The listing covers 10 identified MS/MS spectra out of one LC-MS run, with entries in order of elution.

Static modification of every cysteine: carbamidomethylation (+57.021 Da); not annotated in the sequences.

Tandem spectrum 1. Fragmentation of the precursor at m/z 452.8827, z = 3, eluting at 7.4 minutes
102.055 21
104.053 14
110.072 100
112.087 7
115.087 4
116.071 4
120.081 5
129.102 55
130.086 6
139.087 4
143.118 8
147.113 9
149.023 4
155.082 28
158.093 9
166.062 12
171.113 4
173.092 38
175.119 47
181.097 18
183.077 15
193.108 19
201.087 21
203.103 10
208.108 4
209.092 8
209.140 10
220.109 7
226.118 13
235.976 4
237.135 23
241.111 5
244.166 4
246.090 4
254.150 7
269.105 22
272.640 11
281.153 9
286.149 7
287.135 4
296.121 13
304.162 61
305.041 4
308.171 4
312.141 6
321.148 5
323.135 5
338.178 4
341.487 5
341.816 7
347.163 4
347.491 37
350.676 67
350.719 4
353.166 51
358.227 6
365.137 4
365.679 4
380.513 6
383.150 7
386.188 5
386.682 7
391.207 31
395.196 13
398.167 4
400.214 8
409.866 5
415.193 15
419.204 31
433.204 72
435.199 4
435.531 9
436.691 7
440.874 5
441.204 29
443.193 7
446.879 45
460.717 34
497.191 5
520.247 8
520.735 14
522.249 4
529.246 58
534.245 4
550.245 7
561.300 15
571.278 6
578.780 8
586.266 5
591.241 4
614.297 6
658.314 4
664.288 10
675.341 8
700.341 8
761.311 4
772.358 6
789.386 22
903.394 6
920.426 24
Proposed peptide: EAVHMNNKEER 99%
Molecular formula: C54H89N19O20S
Precursor error: +0.8 ppm
Observed mass: 1355.626 Da
Peak annotations:
* 102.055 = a(1)
* 104.053 = immonium M
* 110.072 = immonium H
* 112.087 = immonium R-NH3
* 143.118 = int AV-CO
* 158.093 = y(1)-NH3
* 171.113 = int AV
* 173.092 = a(2)
* 175.119 = y(1)
* 183.077 = b(2)-H2O
* 201.087 = b(2)
* 209.140 = int VH-CO
* 237.135 = int VH
* 241.111 = int HM-CO
* 246.090 = int MN
* 269.105 = int HM
* 272.640 = y(4)-NH3++
* 281.153 = y(4)++
* 286.149 = y(2)-H2O
* 287.135 = y(2)-NH3
* 304.162 = y(2)
* 308.171 = int AVH
* 338.178 = y(5)++
* 353.166 = y(8)+++
* 383.150 = int HMN
* 386.188 = y(6)-H2O++
* 386.682 = y(6)-NH3++
* 395.196 = y(6)++
* 409.866 = y(10)+++
* 415.193 = y(3)-H2O
* 419.204 = b(4)-H2O
* 433.204 = y(3)
* 446.879 = precursor-H2O+++
* 460.717 = y(7)++
* 497.191 = int HMNN
* 520.735 = y(8)-NH3++
* 529.246 = y(8)++
* 550.245 = b(5)-H2O
* 561.300 = y(4)
* 578.780 = y(9)++
* 614.297 = y(10)++
* 658.314 = y(5)-NH3
* 664.288 = b(6)-H2O
* 675.341 = y(5)
* 772.358 = y(6)-NH3
* 789.386 = y(6)
* 903.394 = y(7)-NH3
* 920.426 = y(7)

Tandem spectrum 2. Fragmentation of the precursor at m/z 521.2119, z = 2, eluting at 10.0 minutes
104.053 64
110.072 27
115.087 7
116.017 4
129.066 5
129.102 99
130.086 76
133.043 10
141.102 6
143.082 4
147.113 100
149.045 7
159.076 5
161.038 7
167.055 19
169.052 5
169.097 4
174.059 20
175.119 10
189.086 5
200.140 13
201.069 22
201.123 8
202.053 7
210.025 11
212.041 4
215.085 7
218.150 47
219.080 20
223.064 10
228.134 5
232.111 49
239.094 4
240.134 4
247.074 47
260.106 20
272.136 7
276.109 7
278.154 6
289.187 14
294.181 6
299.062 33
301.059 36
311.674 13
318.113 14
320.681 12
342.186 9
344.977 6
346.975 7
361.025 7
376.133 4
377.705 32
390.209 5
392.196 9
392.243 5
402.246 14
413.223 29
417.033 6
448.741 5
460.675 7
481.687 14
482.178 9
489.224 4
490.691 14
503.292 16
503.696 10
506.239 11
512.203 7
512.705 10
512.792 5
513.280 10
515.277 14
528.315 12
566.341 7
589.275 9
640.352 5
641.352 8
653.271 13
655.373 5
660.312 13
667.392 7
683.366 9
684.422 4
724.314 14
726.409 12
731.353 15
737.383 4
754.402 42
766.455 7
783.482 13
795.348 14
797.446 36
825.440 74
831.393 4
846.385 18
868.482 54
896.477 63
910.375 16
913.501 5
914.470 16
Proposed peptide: MDAAM[+15.9949]NNMK 99%
Molecular formula: C39H68N12O15S3
Precursor error: +0.3 ppm
Observed mass: 1040.409 Da
Peak annotations:
* 104.053 = immonium M
* 129.102 = y(1)-H2O
* 130.086 = y(1)-NH3
* 147.113 = y(1)
* 219.080 = a(2)
* 247.074 = b(2)
* 278.154 = y(2)
* 318.113 = b(3)
* 392.196 = y(3)
* 506.239 = y(4)
* 512.203 = precursor-H2O++
* 589.275 = y(5)-CH4SO
* 653.271 = y(5)
* 660.312 = y(6)-CH4SO
* 724.314 = y(6)
* 731.353 = y(7)-CH4SO
* 795.348 = y(7)
* 910.375 = y(8)

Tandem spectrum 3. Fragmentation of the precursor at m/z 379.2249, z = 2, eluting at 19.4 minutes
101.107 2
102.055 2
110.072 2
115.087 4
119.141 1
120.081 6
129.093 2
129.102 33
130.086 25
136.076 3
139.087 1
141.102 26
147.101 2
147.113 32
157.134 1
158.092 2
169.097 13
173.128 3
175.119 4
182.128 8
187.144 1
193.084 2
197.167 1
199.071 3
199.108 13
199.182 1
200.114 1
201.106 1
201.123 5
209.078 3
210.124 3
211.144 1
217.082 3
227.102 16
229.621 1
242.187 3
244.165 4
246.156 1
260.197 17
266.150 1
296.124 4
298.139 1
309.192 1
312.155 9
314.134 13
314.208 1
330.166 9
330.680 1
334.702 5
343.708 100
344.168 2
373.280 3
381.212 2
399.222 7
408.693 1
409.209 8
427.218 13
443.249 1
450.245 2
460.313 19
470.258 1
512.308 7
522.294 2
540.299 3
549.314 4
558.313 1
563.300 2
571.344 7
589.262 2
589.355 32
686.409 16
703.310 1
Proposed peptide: APESLLK 99%
Molecular formula: C34H60N8O11
Precursor error: -3.8 ppm
Observed mass: 756.435 Da
Peak annotations:
* 101.107 = immonium K
* 102.055 = immonium E
* 129.102 = y(1)-H2O
* 130.086 = y(1)-NH3
* 141.102 = a(2)
* 147.113 = y(1)
* 169.097 = b(2)
* 173.128 = int SL-CO
* 199.071 = int ES-H2O
* 199.108 = int PE-CO
* 201.123 = int SL
* 217.082 = int ES
* 227.102 = int PE
* 242.187 = y(2)-H2O
* 260.197 = y(2)
* 296.124 = int PES-H2O
* 298.139 = b(3)
* 312.155 = int ESL-H2O
* 314.134 = int PES
* 314.208 = int SLL
* 330.166 = int ESL
* 334.702 = y(6)-H2O++
* 343.708 = y(6)++
* 373.280 = y(3)
* 427.218 = int PESL
* 443.249 = int ESLL
* 460.313 = y(4)
* 540.299 = int PESLL
* 571.344 = y(5)-H2O
* 589.355 = y(5)
* 686.409 = y(6)

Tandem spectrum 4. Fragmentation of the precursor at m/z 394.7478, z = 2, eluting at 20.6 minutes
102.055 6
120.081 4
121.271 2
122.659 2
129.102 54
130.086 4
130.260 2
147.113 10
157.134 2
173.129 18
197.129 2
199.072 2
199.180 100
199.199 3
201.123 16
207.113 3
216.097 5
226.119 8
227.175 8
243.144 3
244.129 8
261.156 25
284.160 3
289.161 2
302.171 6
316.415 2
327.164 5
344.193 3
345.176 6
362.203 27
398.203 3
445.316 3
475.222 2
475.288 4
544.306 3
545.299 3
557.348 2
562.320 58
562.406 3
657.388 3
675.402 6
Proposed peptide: LISITNK 99%
Molecular formula: C35H65N9O11
Precursor error: +0.9 ppm
Observed mass: 787.481 Da
Peak annotations:
* 129.102 = y(1)-H2O
* 130.086 = y(1)-NH3
* 147.113 = y(1)
* 173.129 = int IS-CO
* 199.180 = a(2)
* 201.123 = int IS
* 216.097 = int TN
* 227.175 = b(2)
* 243.144 = y(2)-H2O
* 244.129 = y(2)-NH3
* 261.156 = y(2)
* 284.160 = int SIT-H2O
* 302.171 = int SIT
* 344.193 = y(3)-H2O
* 345.176 = y(3)-NH3
* 362.203 = y(3)
* 475.288 = y(4)
* 544.306 = y(5)-H2O
* 545.299 = y(5)-NH3
* 562.320 = y(5)
* 657.388 = y(6)-H2O
* 675.402 = y(6)

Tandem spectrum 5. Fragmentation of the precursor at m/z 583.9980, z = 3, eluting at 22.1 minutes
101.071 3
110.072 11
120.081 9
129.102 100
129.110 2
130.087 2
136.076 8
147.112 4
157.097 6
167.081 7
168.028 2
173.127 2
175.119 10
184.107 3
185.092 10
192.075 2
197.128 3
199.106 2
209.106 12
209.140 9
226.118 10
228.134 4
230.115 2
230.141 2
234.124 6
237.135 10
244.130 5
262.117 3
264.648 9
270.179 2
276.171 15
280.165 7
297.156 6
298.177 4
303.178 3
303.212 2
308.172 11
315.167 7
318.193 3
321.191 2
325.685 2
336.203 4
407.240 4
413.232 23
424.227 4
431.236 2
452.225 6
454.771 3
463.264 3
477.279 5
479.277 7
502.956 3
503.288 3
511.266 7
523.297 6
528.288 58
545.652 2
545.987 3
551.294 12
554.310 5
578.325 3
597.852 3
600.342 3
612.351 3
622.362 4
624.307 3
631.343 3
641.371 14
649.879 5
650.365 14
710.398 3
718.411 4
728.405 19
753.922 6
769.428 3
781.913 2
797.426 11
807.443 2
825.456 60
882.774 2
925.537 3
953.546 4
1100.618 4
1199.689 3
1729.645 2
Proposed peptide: DKAHVVFKPSLPQQR 99%
Molecular formula: C79H128N24O21
Precursor error: +2.0 ppm
Observed mass: 1748.972 Da
Peak annotations:
* 101.071 = immonium Q
* 110.072 = immonium H
* 120.081 = immonium F
* 157.097 = int PS-CO
* 167.081 = int PS-H2O
* 175.119 = y(1)
* 185.092 = int PS
* 209.140 = int HV-CO
* 226.118 = b(2)-H2O
* 237.135 = int HV
* 244.130 = b(2)
* 264.648 = y(4)++
* 276.171 = int FK
* 280.165 = int PSL-H2O
* 297.156 = b(3)-H2O
* 298.177 = int PSL
* 303.178 = y(2)
* 308.172 = int AHV
* 315.167 = b(3)
* 321.191 = y(5)++
* 325.685 = b(6)++
* 336.203 = int HVV
* 407.240 = int AHVV
* 413.232 = y(7)++
* 424.227 = a(4)
* 431.236 = y(3)
* 452.225 = b(4)
* 463.264 = b(8)++
* 477.279 = y(8)++
* 479.277 = y(12)+++
* 502.956 = y(13)+++
* 503.288 = y(13)+++ isotope
* 511.266 = y(4)-NH3
* 523.297 = a(5)
* 528.288 = y(4)
* 545.652 = y(14)+++
* 545.987 = y(14)+++ isotope
* 551.294 = b(5)
* 578.325 = precursor-NH3+++
* 600.342 = y(10)++
* 622.362 = a(6)
* 641.371 = y(5)
* 649.879 = y(11)++
* 650.365 = b(6)
* 710.398 = y(6)-H2O
* 718.411 = y(12)++
* 728.405 = y(6)
* 753.922 = y(13)++
* 797.426 = b(7)
* 807.443 = y(7)-H2O
* 825.456 = y(7)
* 953.546 = y(8)
* 1100.618 = y(9)
* 1199.689 = y(10)

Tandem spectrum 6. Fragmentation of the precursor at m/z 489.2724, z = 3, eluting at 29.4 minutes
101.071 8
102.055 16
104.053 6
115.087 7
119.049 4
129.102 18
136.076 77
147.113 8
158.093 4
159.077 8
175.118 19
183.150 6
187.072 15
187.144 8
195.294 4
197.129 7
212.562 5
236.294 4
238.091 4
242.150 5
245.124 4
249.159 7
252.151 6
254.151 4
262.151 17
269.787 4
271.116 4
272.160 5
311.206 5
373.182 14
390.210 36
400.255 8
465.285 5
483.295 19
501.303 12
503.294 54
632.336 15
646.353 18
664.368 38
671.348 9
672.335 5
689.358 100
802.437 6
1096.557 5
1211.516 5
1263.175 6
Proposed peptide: KTVATYLGEIQSR 99%
Molecular formula: C64H108N18O21
Precursor error: +1.2 ppm
Observed mass: 1464.795 Da
Peak annotations:
* 101.071 = immonium Q
* 102.055 = immonium E
* 136.076 = immonium Y
* 158.093 = y(1)-NH3
* 159.077 = int GE-CO
* 175.118 = y(1)
* 187.072 = int GE
* 242.150 = b(5)-H2O++
* 245.124 = y(2)-NH3
* 252.151 = y(4)++
* 254.151 = int TVA-H2O
* 262.151 = y(2)
* 272.160 = int TVA
* 311.206 = b(3)-H2O
* 373.182 = y(3)-NH3
* 390.210 = y(3)
* 400.255 = b(4)
* 483.295 = b(5)-H2O
* 501.303 = b(5)
* 503.294 = y(4)
* 632.336 = y(5)
* 646.353 = b(12)++
* 664.368 = b(6)
* 671.348 = y(6)-H2O
* 672.335 = y(6)-NH3
* 689.358 = y(6)
* 802.437 = y(7)

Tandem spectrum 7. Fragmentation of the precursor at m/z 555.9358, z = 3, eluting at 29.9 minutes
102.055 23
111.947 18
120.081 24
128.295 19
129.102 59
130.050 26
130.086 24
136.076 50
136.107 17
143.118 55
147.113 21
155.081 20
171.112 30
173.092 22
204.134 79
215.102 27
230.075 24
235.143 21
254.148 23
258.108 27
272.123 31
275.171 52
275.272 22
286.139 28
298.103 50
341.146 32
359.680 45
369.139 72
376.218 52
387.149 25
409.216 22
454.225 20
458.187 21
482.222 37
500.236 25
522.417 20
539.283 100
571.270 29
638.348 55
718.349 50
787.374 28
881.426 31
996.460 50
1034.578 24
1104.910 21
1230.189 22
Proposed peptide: EADAIAVDGGEVYTAGK 99%
Molecular formula: C71H112N18O28
Precursor error: -2.3 ppm
Observed mass: 1664.786 Da
Peak annotations:
* 102.055 = a(1)
* 129.102 = y(1)-H2O
* 130.086 = y(1)-NH3
* 136.076 = immonium Y
* 143.118 = int AV-CO
* 147.113 = y(1)
* 171.112 = int AV
* 173.092 = a(2)
* 204.134 = y(2)
* 215.102 = int VD
* 230.075 = int DGG
* 258.108 = int ADA
* 272.123 = int VDG
* 275.171 = y(3)
* 286.139 = int AVD
* 298.103 = b(3)-H2O
* 369.139 = b(4)-H2O
* 376.218 = y(4)
* 387.149 = b(4)
* 482.222 = b(5)-H2O
* 500.236 = b(5)
* 539.283 = y(5)
* 571.270 = b(6)
* 638.348 = y(6)
* 881.426 = y(9)
* 996.460 = y(10)

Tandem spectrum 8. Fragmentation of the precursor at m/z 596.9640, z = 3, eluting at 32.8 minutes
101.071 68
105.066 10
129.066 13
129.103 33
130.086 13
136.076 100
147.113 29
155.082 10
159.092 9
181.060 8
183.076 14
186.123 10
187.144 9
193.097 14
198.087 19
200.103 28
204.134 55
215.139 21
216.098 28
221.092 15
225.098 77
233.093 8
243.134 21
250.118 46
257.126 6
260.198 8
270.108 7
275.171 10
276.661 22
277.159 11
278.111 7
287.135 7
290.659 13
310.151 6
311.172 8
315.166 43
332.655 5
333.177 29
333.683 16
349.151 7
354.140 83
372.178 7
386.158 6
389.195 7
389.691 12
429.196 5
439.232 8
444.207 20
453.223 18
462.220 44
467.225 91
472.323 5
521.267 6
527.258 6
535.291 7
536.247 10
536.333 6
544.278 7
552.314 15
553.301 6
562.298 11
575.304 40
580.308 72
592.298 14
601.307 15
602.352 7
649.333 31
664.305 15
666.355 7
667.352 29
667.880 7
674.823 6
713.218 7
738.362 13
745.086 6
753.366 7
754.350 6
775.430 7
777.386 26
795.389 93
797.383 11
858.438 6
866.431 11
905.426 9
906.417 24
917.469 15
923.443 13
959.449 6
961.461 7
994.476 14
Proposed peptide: SHELISQAQGYLEEGK 99%
Molecular formula: C77H121N21O28
Precursor error: +0.7 ppm
Observed mass: 1787.870 Da
Peak annotations:
* 101.071 = immonium Q
* 129.103 = y(1)-H2O
* 130.086 = y(1)-NH3
* 136.076 = immonium Y
* 147.113 = y(1)
* 186.123 = y(2)-H2O
* 193.097 = int GY-CO
* 198.087 = int SQ-H2O
* 200.103 = int QA
* 204.134 = y(2)
* 215.139 = int EL-CO
* 216.098 = int SQ
* 221.092 = int GY
* 225.098 = b(2)
* 243.134 = int EL
* 257.126 = int AQG
* 287.135 = int SQA
* 290.659 = b(5)++
* 315.166 = y(3)-H2O
* 333.177 = y(3)
* 349.151 = int QGY
* 354.140 = b(3)
* 372.178 = int LEE
* 389.195 = b(7)-H2O++
* 389.691 = b(7)-NH3++
* 429.196 = int LEEG
* 439.232 = a(4)
* 444.207 = y(4)-H2O
* 453.223 = y(8)-H2O++
* 462.220 = y(4)
* 467.225 = b(4)
* 552.314 = a(5)
* 562.298 = b(5)-H2O
* 575.304 = y(5)
* 580.308 = b(5)
* 649.333 = b(6)-H2O
* 738.362 = y(6)
* 777.386 = b(7)-H2O
* 795.389 = b(7)
* 866.431 = b(8)
* 905.426 = y(8)-H2O
* 906.417 = y(8)-NH3
* 923.443 = y(8)

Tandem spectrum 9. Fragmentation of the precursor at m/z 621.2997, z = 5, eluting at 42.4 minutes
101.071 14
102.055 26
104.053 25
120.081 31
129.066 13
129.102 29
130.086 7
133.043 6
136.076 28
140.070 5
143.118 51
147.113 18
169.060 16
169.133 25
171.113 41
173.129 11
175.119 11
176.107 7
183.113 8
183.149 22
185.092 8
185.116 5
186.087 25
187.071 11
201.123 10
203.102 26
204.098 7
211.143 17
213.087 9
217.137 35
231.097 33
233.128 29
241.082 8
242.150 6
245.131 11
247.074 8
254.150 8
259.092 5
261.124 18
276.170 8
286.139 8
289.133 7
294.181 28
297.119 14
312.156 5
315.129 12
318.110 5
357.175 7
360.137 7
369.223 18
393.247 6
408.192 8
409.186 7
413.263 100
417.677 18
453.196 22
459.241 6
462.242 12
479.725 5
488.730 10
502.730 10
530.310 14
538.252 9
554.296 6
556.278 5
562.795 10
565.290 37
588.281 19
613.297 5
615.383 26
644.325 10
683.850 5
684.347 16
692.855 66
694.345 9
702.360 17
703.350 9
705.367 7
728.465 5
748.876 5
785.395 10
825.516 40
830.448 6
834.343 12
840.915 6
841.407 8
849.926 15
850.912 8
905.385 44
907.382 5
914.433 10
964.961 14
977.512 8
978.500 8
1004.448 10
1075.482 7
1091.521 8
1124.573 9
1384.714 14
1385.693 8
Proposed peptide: CKGLEMDAVAVTEEGQPYFFKGDHVFK 99%
Molecular formula: C140H208N34O42S2
Precursor error: -0.2 ppm
Observed mass: 3101.462 Da
Peak annotations:
* 101.071 = immonium Q
* 102.055 = immonium E
* 104.053 = immonium M
* 120.081 = immonium F
* 129.102 = y(1)-H2O
* 130.086 = y(1)-NH3
* 133.043 = a(1)
* 136.076 = immonium Y
* 147.113 = y(1)
* 242.150 = int AVA
* 276.170 = y(2)-H2O
* 286.139 = int DAV
* 289.133 = b(2)
* 294.181 = y(2)
* 297.119 = int EGQ-H2O
* 315.129 = int EGQ
* 318.110 = int MDA
* 357.175 = int DAVA
* 360.137 = int TEE
* 393.247 = y(3)
* 408.192 = int PYF
* 409.186 = int GDHV
* 417.677 = b(7)++
* 453.196 = b(8)++
* 459.241 = b(4)
* 462.242 = y(11)+++
* 502.730 = b(9)++
* 530.310 = y(4)
* 538.252 = b(10)++
* 562.795 = y(9)++
* 588.281 = b(5)
* 644.325 = y(10)++
* 683.850 = y(11)-H2O++
* 684.347 = y(6)-H2O
* 692.855 = y(11)++
* 702.360 = y(6)
* 785.395 = y(13)++
* 830.448 = y(7)
* 834.343 = b(7)
* 840.915 = y(14)-H2O++
* 841.407 = y(14)-NH3++
* 849.926 = y(14)++
* 905.385 = b(8)
* 914.433 = y(15)++
* 964.961 = y(16)++
* 977.512 = y(8)
* 1004.448 = b(9)
* 1075.482 = b(10)
* 1124.573 = y(9)
* 1384.714 = y(11)

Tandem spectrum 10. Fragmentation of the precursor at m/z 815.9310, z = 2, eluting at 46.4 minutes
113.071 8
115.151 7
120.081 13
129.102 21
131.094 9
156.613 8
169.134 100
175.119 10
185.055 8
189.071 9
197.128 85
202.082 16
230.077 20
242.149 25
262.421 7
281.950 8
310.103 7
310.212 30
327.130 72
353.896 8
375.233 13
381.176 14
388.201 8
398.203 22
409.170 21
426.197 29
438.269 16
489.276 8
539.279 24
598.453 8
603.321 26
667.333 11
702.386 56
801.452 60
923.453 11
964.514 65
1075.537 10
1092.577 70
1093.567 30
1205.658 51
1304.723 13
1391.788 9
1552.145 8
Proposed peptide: NDPVLQYVVNNSLR 99%
Molecular formula: C71H115N21O23
Precursor error: -0.0 ppm
Observed mass: 1629.847 Da
Peak annotations:
* 169.134 = int PV-CO
* 175.119 = y(1)
* 197.128 = int PV
* 202.082 = a(2)
* 230.077 = b(2)
* 242.149 = int LQ
* 310.103 = b(3)-NH3
* 310.212 = int PVL
* 327.130 = b(3)
* 375.233 = y(3)
* 398.203 = a(4)
* 409.170 = b(4)-NH3
* 426.197 = b(4)
* 438.269 = int PVLQ
* 489.276 = y(4)
* 539.279 = b(5)
* 603.321 = y(5)
* 667.333 = b(6)
* 702.386 = y(6)
* 801.452 = y(7)
* 964.514 = y(8)
* 1075.537 = y(9)-NH3
* 1092.577 = y(9)
* 1205.658 = y(10)
* 1304.723 = y(11)

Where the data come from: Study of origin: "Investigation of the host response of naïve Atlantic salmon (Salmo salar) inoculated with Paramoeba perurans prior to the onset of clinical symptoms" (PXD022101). The sample under study is from Salmo salar. Sample conditions: material: blood serum. Protease for the digest: trypsin. For these measurements the instrument was Q Exactive and fragmentation was done by HCD.